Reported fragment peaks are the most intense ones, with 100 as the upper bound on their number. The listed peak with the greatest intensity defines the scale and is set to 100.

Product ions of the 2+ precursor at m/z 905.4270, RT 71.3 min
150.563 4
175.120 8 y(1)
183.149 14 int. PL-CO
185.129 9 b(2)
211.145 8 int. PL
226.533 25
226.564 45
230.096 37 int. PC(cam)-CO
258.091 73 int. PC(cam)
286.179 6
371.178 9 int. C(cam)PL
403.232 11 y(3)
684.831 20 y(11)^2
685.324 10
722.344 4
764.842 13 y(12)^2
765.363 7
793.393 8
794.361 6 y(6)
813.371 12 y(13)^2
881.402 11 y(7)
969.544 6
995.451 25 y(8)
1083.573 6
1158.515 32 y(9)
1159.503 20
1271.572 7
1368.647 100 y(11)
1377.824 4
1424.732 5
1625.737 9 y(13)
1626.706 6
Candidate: IAPC(cam)PLYNSFEDVER [likely]; or LAPC(cam)PLYNSFEDVER [unlikely]
Measured neutral mass: 1808.839 Da

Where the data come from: The sample under study is from Fomitopsis pinicola. Cleaved with trypsin. Acquisition instrument: Orbitrap Exploris 480.